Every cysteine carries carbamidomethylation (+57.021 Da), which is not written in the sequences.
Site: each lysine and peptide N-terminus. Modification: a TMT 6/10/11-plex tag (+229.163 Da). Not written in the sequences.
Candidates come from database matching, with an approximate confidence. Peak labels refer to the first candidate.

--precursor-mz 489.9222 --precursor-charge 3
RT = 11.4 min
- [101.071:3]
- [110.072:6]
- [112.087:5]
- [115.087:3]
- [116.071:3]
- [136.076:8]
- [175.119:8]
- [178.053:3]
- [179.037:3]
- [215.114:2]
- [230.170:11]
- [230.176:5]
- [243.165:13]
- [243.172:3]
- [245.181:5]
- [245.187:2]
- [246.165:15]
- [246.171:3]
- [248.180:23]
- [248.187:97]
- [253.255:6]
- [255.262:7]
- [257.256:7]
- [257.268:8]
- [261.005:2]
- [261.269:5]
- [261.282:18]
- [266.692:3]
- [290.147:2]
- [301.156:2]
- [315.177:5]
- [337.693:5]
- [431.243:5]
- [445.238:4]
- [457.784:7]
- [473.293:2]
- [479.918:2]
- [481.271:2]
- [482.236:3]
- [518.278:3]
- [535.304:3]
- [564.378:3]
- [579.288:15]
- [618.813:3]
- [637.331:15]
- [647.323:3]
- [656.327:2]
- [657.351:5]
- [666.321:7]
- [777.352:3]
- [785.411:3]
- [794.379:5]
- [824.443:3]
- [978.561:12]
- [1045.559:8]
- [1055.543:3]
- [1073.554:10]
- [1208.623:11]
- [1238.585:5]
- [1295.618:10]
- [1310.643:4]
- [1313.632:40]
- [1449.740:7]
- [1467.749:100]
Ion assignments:
ion	m/z
y1+ +R	175.119
y4+ +SYG	482.236
y5+ +P	579.288
y5++	290.147
y6+ +S	666.321
y7+ +Q	794.379
b3+ +GSG	431.243
b4+ +S	518.278
b5++ +R	337.693
b7++ +QS	445.238
b9+ +PS	1073.554
b10++ +Y	618.813
b11++ +G	647.323
y2-NH3+	215.114
y7-NH3+	777.352
b5-NH3+	657.351
b6-NH3+	785.411
b9-H2O+	1055.543
a9+	1045.559
precursor+	1467.749
immonium Q	101.071
immonium R-NH3	112.087
immonium Y	136.076
whole tag	230.170
Sequence: GSGSRQSPSYGR
P(correct): 0.99
Mods: only the fixed ones | Backbone bonds with an ion: 9 of 11 | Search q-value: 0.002 | Protein: Hornerin (HRNR, Q86YZ3) | Order not shown by the fragments: G1-G3

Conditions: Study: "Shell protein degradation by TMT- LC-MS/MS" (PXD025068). In terms of species, the sample is from Spondylus gaederopus. Recorded for this sample: material: shell powder; extract: intracrystalline proteins, acid-soluble and acid-insoluble matrix combined; treatment: artificial ageing by heating at 110 °C; tmt channels: heating times 0, 1, 2, 4, 8, 16, 24, 48, 96, 240 h plus blank. The protein sample was treated with trypsin for digestion. Acquisition instrument: Q Exactive HF.